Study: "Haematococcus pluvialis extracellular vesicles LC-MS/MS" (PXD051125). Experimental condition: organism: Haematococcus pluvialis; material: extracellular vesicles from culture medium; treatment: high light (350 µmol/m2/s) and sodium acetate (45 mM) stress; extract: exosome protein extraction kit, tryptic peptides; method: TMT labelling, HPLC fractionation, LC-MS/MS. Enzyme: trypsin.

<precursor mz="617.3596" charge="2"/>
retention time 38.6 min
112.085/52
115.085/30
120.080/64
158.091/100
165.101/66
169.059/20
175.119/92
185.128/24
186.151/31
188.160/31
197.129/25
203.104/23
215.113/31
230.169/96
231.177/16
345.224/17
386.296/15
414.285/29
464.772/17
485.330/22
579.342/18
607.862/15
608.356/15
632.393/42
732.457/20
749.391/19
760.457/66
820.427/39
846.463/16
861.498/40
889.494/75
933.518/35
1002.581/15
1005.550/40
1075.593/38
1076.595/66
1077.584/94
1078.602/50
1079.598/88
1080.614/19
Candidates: {"[TMT6plex]-ALAFQEIGR": 0.99}
Mods: a TMT 6/10/11-plex tag on the N-terminus
Formula: C53[13C]4H93N14[15N]O15
Monoisotopic mass: 1232.7080 Da
Intensity explained: 53%
Bond coverage: 8 of 8
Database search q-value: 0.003
From protein: Expansin-like CBD domain-containing protein (HaLaN_19441, A0A699ZLS4)
Residues: 11-19
Termini: one end was not made by the enzyme
Order taken from the database: none
Fragment matches: 120.080 [Imm-F], 158.091 [y1-NH3], 175.119 [y1], 185.128 [int(LA)], 215.113 [y2-NH3], 230.169 [whole tag], 345.224 [y3], 386.296 [a2], 414.285 [b2], 485.330 [b3], 608.356 [parent-H2O++], 632.393 [b4], 732.457 [a5], 749.391 [y6], 760.457 [b5], 820.427 [y7], 861.498 [a6], 889.494 [b6], 933.518 [y8], 1002.581 [b7]